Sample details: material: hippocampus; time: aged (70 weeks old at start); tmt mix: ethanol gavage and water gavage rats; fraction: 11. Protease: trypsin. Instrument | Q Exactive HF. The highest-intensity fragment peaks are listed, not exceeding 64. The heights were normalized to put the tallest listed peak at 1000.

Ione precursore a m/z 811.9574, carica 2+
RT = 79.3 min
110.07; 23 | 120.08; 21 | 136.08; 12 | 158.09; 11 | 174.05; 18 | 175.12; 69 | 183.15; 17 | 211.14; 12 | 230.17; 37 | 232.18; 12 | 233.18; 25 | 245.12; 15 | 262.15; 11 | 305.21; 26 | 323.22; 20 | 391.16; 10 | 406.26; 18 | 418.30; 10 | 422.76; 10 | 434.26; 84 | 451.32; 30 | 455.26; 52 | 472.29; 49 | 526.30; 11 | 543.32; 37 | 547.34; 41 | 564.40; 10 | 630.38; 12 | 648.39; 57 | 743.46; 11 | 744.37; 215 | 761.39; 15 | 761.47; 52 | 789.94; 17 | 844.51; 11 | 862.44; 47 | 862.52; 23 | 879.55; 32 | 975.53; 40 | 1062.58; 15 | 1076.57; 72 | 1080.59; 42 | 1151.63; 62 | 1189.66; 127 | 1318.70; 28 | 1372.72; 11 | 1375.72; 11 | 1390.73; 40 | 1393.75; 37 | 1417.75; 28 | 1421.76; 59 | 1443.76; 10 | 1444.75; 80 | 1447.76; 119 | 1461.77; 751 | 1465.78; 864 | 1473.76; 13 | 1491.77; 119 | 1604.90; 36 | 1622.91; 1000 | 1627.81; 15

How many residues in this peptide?
11 residues in total.

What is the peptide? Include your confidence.
(tmtpro)-ELTITW(diox)APLSR, good

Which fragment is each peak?
158.09 (y1-NH3), 175.12 (y1), 245.12 (y2-NH3), 262.15 (y2), 305.21 (whole tag), 391.16 (internal TW(diox)A), 406.26 (a1), 434.26 (b1), 455.26 (y4-NH3), 472.29 (y4), 526.30 (y5-NH3), 543.32 (y5), 547.34 (b2), 630.38 (b3-H2O), 648.39 (b3), 743.46 (b4-H2O), 744.37 (y6-NH3), 761.39 (y6), 761.47 (b4), 844.51 (b5-H2O), 862.44 (y7), 862.52 (b5), 975.53 (y8), 1062.58 (b6-H2O), 1076.57 (y9), 1080.59 (b6), 1151.63 (b7), 1189.66 (y10), 1622.91 (precursor)

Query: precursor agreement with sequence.
Theoretical m/z 811.9573; mass error +0.1 ppm.